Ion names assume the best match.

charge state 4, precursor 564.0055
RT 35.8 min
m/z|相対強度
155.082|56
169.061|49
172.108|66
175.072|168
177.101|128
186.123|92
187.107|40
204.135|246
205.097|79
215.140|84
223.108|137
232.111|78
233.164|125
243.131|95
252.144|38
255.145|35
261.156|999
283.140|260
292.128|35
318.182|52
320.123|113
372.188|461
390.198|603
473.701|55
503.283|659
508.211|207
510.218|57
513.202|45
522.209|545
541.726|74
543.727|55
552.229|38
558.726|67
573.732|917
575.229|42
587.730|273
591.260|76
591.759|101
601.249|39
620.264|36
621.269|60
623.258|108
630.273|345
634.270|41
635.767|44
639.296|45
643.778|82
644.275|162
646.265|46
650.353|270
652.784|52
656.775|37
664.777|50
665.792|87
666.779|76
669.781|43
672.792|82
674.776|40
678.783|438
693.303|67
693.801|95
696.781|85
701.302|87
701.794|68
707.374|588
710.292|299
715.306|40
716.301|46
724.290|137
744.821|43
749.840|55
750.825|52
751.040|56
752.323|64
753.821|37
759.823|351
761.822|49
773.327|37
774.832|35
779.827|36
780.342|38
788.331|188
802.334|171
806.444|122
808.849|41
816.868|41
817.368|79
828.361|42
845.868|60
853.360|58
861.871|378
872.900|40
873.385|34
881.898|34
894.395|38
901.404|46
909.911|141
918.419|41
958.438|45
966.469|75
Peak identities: -
Peptide: no reliable match
Neutral mass: 2251.993 Da

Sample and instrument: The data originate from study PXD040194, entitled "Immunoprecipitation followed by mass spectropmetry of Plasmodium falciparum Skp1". Sample origin: Plasmodium falciparum 3D7. Digestion enzyme: trypsin. These are HCD spectra acquired on Q Exactive HF.